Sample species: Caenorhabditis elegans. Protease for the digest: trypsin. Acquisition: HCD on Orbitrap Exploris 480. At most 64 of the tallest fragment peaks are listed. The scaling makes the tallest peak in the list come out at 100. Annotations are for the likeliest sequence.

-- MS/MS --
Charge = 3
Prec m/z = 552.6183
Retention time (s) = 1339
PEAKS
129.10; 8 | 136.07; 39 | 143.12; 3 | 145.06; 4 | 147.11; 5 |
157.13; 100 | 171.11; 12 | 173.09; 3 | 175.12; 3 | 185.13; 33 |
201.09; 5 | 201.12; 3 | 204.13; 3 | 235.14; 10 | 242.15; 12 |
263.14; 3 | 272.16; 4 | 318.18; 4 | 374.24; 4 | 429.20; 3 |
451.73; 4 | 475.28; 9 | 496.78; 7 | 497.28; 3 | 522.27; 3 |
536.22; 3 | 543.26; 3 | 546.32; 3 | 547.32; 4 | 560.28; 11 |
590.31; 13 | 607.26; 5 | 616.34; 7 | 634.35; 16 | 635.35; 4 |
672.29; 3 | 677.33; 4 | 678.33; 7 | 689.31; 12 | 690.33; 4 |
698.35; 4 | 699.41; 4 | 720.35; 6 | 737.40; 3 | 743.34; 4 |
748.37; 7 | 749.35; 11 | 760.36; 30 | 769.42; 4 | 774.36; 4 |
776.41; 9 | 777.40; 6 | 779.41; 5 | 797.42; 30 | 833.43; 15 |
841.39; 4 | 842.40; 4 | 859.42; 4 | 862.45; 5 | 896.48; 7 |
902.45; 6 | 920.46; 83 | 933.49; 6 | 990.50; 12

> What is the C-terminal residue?
Lysine (K).

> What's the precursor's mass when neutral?
1654.833 Da; that is (m/z − 1.00728) times 3.

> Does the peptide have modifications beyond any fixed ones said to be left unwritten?
No modification to report.

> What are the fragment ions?
136.07 Imm-Y
760.36 y7
797.42 b7
634.35 b6
560.28 y5
129.10 y1-H2O
896.48 b8
616.34 b6-H2O
779.41 b7-H2O
147.11 y1
859.42 y8
842.40 y8-NH3
547.32 b5
769.42 a7
677.33 y12-H2O^2+
318.18 y3
429.20 y4-NH3
672.29 y6-NH3
204.13 y2

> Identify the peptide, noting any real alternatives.
KGVVYSYVAENQNGK, 99%